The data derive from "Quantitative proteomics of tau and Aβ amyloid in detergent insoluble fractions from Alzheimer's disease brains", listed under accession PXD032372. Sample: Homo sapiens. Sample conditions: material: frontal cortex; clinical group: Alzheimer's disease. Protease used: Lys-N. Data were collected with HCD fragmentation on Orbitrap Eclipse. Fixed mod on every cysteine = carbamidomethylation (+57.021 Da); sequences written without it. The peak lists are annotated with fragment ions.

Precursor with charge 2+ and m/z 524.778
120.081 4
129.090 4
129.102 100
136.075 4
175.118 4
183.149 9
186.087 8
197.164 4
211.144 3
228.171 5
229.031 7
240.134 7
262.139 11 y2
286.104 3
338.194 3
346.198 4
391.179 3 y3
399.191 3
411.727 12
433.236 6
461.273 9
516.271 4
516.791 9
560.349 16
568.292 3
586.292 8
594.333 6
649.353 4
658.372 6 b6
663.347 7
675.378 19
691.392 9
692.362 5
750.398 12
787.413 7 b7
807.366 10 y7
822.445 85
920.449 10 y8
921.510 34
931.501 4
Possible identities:
  KLDSTLEKD (confidence 0.90)
PTMs: none
Theoretical neutral mass: 1047.5448 Da
Cleavages seen: 4 of 8
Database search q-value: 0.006
Protein match: Mitochondrial inner membrane m-AAA protease component AFG3L2 (AFG3L2, Q9Y4W6)
Protein positions: 495-503
Protein's organism: Homo sapiens
Precursor neutral mass: 1047.541 Da